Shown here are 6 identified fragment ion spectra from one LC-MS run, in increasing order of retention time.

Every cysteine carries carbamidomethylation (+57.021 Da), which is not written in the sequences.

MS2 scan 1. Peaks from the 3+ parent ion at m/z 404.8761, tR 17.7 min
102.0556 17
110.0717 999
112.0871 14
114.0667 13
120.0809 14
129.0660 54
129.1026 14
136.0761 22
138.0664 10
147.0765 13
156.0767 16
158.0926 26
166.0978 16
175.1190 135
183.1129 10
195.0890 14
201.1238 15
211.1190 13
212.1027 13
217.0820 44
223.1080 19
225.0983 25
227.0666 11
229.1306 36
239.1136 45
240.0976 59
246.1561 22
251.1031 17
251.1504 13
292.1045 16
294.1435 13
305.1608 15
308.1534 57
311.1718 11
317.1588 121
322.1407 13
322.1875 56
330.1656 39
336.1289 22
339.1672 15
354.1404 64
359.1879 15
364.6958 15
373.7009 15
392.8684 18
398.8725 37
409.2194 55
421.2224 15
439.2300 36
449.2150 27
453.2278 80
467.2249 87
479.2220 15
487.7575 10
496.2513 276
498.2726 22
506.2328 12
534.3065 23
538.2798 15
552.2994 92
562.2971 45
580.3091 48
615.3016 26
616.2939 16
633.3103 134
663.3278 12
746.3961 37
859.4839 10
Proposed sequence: HTDLLHSYAR
Match confidence: 99%
Annotated peaks: imm. H = 110.0717, y4 = 496.2513, y1 = 175.1190, y5 = 633.3103, y5(2+) = 317.1588, b4 = 467.2249, b3 = 354.1404, y5-H2O(2+) = 308.1534, y3 = 409.2194, b5 = 580.3091, b5-H2O = 562.2971, b2 = 239.1136, internal-TD = 217.0820, internal-TDL = 330.1656, p-H2O(3+) = 398.8725, y6 = 746.3961, y2-NH3 = 229.1306, a4 = 439.2300, b4-H2O = 449.2150, y5-H2O = 615.3016, y1-NH3 = 158.0926, internal-HS = 225.0983, b3-H2O = 336.1289, imm. Y = 136.0761, y2 = 246.1561, internal-SY-CO = 223.1080, internal-SY = 251.1031, y6-H2O(2+) = 364.6958, y9(2+) = 538.2798, b6(2+) = 359.1879, y6(2+) = 373.7009, y4-NH3 = 479.2220, imm. R-NH3 = 112.0871, internal-LH = 251.1504, internal-SYA = 322.1407, a2 = 211.1190, y8(2+) = 487.7575, y7 = 859.4839

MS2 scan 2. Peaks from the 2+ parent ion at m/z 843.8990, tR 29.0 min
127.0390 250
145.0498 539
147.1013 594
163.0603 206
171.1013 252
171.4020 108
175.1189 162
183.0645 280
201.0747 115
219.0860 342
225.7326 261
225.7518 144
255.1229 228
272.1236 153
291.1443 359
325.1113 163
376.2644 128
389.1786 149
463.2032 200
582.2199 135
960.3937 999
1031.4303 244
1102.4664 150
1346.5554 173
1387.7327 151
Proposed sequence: VAAELTAAPGGGGGDQCR
Match confidence: 90%
Annotated peaks: y10 = 960.3937, y11 = 1031.4303, y3 = 463.2032, y1 = 175.1189, internal-AAE = 272.1236, y12 = 1102.4664

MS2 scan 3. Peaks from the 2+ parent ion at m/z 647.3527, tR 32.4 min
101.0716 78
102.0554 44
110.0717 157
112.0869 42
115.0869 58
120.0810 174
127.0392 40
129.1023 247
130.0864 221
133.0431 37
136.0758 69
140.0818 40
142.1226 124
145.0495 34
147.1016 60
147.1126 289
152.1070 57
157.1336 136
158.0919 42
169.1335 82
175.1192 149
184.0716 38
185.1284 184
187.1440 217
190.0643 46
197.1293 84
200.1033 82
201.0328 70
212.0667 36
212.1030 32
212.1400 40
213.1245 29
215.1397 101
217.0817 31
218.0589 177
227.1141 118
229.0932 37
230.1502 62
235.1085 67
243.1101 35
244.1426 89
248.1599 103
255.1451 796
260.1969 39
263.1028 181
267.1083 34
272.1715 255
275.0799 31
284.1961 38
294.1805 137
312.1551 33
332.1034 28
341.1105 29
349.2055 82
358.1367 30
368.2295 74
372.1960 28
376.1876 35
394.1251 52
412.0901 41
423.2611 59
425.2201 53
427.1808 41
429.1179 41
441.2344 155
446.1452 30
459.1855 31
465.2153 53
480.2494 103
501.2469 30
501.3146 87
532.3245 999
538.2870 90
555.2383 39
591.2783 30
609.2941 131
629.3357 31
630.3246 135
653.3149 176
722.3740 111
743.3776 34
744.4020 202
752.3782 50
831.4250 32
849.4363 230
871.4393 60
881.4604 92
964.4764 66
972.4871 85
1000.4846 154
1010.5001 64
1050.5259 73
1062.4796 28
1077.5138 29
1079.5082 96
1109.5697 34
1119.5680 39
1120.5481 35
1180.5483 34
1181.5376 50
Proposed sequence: ALVEHGADVNLR
Match confidence: 90%
Annotated peaks: y7 = 744.4020, b2 = 185.1284, imm. H = 110.0717, y8(2+) = 441.2344, y1 = 175.1192, a2 = 157.1336, y8 = 881.4604, y4 = 501.3146, y9 = 1010.5001, imm. E = 102.0554, y1-NH3 = 158.0919, imm. R-NH3 = 112.0869, b11 = 1119.5680, b3 = 284.1961, y10 = 1109.5697

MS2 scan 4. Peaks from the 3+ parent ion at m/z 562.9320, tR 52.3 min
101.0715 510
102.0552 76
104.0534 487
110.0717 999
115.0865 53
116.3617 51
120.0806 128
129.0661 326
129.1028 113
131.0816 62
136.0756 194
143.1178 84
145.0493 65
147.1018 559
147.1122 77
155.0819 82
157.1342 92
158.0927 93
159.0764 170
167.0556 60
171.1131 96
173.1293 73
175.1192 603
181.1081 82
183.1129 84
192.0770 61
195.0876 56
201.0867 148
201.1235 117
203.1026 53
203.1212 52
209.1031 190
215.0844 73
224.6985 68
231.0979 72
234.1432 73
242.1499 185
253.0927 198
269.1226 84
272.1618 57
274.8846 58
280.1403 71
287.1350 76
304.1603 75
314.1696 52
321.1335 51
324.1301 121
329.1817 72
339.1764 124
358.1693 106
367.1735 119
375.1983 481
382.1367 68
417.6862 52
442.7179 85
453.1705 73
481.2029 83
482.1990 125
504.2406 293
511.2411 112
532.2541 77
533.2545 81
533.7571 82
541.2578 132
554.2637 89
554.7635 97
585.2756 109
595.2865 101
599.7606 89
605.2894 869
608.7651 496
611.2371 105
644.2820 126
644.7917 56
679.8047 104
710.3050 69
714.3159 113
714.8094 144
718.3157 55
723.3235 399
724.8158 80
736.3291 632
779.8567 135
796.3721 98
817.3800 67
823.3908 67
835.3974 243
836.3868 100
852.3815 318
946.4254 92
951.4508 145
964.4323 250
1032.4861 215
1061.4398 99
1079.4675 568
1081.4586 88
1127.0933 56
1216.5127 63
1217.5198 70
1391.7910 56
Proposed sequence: GALSAAHDEVMTEAER
Match confidence: 99%
Annotated peaks: imm. H = 110.0717, y5 = 605.2894, y6 = 736.3291, y1 = 175.1192, y9 = 1079.4675, a2 = 101.0715, y10(2+) = 608.7651, imm. M = 104.0534, y3 = 375.1983, y13(2+) = 723.3235, b2 = 129.0661, b9 = 852.3815, y4 = 504.2406, y8 = 964.4323, y7 = 835.3974, internal-HD = 253.0927, internal-AH = 209.1031, b3 = 242.1499, internal-SA = 159.0764, internal-EA = 201.0867, b10 = 951.4508, y13-NH3(2+) = 714.8094, y14(2+) = 779.8567, y11(2+) = 644.2820, internal-AHD = 324.1301, internal-SAAH = 367.1735, internal-LS = 201.1235, y13-H2O(2+) = 714.3159, y3-NH3 = 358.1693, y12(2+) = 679.8047, y1-NH3 = 158.0927, y8-H2O = 946.4254, y10-H2O(2+) = 599.7606, internal-LS-H2O = 183.1129, internal-HDEV = 481.2029, internal-AH-CO = 181.1081, imm. E = 102.0552, y2-NH3 = 287.1350, y2 = 304.1603, internal-AHDE = 453.1705, internal-LS-CO = 173.1293, b4 = 329.1817, internal-TE = 231.0979, internal-AAH = 280.1403, y10 isotope = 1217.5198, internal-HDE = 382.1367, y7-H2O = 817.3800, y10 = 1216.5127, internal-SA-CO = 131.0816, internal-ALS = 272.1618, y6-H2O = 718.3157, internal-TE-CO = 203.1026, b9-H2O(2+) = 417.6862

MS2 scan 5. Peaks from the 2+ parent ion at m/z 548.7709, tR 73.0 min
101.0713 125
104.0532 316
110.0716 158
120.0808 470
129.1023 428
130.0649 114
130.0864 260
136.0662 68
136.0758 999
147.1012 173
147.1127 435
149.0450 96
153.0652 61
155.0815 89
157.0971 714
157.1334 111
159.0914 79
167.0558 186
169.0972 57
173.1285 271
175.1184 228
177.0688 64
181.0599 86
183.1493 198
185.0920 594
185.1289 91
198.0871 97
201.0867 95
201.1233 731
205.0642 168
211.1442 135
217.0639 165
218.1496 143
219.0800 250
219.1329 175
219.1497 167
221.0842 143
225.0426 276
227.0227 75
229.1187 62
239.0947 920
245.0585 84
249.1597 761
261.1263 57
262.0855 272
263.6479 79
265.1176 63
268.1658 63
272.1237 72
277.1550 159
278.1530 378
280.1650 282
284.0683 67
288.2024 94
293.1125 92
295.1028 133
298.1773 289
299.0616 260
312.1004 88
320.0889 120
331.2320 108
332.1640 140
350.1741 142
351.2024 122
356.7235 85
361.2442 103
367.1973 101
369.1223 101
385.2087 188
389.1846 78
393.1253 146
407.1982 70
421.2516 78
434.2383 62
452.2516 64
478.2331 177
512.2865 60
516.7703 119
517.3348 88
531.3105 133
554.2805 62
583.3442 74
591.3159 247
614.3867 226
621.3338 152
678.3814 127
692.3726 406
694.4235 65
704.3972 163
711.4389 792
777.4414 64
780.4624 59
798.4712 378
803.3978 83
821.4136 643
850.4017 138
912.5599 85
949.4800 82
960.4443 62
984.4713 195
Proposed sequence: M(ox)GDVFAEIAK
Match confidence: 99%
Annotated peaks: y2-NH3 = 201.1233, imm. F = 120.0808, y1 = 147.1127, y1-H2O = 129.1023, imm. M = 104.0532, y1-NH3 = 130.0864, b2 = 205.0642, y2 = 218.1496, y5 = 531.3105, y6 = 678.3814, b3 = 320.0889, p-CH4SO(2+) = 516.7703, y3 = 331.2320, y9 = 949.4800, y7 = 777.4414, a2 = 177.0688
Probably mixed in: SPLSPPGVTIK (2+), giving b2 = 185.0920, y3 = 361.2442, b4 = 385.2087, y5 = 517.3348, y6 = 614.3867, y7 = 711.4389, y8 = 798.4712

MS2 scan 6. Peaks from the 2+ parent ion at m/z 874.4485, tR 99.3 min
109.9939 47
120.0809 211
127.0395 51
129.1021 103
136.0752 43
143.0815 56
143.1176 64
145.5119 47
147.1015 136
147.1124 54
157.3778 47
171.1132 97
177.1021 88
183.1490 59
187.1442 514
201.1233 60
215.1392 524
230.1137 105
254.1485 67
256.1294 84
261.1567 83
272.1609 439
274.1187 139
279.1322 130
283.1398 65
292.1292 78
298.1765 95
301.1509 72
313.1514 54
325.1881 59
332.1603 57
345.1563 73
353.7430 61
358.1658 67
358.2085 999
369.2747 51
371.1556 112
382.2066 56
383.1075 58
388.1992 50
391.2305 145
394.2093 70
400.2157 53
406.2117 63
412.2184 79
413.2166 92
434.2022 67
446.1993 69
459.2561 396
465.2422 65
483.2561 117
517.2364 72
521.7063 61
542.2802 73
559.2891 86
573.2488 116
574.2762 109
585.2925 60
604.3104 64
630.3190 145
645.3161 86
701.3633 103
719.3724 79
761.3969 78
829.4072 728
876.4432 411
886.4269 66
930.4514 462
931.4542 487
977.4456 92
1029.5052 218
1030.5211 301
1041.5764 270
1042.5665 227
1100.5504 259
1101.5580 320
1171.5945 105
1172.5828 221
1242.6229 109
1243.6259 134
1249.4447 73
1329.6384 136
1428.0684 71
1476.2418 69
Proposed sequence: TLGFSAAAVTPSADTPGGK
Match confidence: 99%
Annotated peaks: y4 = 358.2085, y9 = 829.4072, b2 = 215.1392, a2 = 187.1442, y10 isotope = 931.4542, y10 = 930.4514, b3 = 272.1609, y5 = 459.2561, y12 isotope = 1101.5580, y12 = 1100.5504, y11 = 1029.5052, imm. F = 120.0809, b7-H2O = 630.3190, internal-GFS-H2O = 274.1187, y15 = 1329.6384, y14 isotope = 1243.6259, internal-PSAD = 371.1556, y14 = 1242.6229, y6 = 574.2762, internal-SAA = 230.1137, y13 = 1171.5945, y1-H2O = 129.1021, b8-H2O = 701.3633, internal-LG = 171.1132, internal-VTP = 298.1765, y7 = 645.3161, b6-H2O = 559.2891, internal-PSA = 256.1294, y3 = 261.1567, b8 = 719.3724, internal-GFS = 292.1292, y12-NH3(2+) = 542.2802, internal-SAAA = 301.1509, b3-H2O = 254.1485, internal-LG-CO = 143.1176, internal-VT = 201.1233, internal-AA = 143.0815, y1 = 147.1124, internal-TPGG = 313.1514

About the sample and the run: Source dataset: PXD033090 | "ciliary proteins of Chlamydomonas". The sample derives from Chlamydomonas reinhardtii. Recorded for this sample: strain: 21gr (CC-1690, mt+); genotype: wild type; material: cilia. The protein sample was treated with trypsin for digestion. Instrument: Q Exactive HF, HCD.